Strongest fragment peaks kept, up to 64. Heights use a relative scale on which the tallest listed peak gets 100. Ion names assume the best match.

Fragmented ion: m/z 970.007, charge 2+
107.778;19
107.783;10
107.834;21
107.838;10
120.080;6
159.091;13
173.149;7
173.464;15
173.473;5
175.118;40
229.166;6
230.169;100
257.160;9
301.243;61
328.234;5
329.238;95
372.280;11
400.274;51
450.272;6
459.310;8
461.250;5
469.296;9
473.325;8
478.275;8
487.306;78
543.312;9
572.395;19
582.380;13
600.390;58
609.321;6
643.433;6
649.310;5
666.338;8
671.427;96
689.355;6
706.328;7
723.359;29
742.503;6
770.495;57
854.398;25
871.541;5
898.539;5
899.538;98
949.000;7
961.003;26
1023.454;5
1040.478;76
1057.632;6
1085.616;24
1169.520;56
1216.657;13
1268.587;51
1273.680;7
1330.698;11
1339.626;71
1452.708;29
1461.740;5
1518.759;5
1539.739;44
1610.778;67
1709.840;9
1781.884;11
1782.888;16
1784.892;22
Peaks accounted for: 120.080 -> Imm-F | 159.091 -> Imm-W | 175.118 -> y1 | 230.169 -> tag ion | 257.160 -> y2-NH3 | 301.243 -> a1 | 329.238 -> b1 | 372.280 -> a2 | 400.274 -> b2 | 459.310 -> a3 | 461.250 -> y4-NH3 | 469.296 -> b3-H2O | 478.275 -> y4 | 487.306 -> b3 | 572.395 -> a4 | 582.380 -> b4-H2O | 600.390 -> b4 | 609.321 -> y5 | 643.433 -> a5 | 649.310 -> y6-NH3 | 666.338 -> y6 | 671.427 -> b5 | 706.328 -> y7-NH3 | 723.359 -> y7 | 742.503 -> a6 | 770.495 -> b6 | 854.398 -> y8 | 871.541 -> a7 | 899.538 -> b7 | 961.003 -> precursor-H2O++ | 1023.454 -> y9-NH3 | 1040.478 -> y9 | 1085.616 -> b8 | 1169.520 -> y10 | 1216.657 -> b9 | 1268.587 -> y11 | 1273.680 -> b10 | 1330.698 -> b11 | 1339.626 -> y12 | 1452.708 -> y13 | 1461.740 -> b12 | 1518.759 -> b13 | 1539.739 -> y14 | 1610.778 -> y15
Candidate: (tmt)-VASLAVEWMGGMGFVR (0.99)
Molecular formula: C85[13C]4H140N21[15N]O22S2 | Calculated mass: 1938.0059 Da | Source protein: Short/branched chain specific acyl-CoA dehydrogenase, mitochondrial (CTHT_0037110, G0S7P9) | Location: 383-398

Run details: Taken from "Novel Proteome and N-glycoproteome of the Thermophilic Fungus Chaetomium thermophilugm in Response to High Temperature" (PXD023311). The sample is from Thermochaetoides thermophila. The sample: strain: CGMCC 3.17990; material: mycelium; medium: CCM medium; time: 3 days growth; temperature: 30, 50 and 55 °C mixed in one TMT set; fraction: 17. Peptides were generated by digestion with trypsin. Acquisition details: instrument Q Exactive Plus, fragmentation HCD.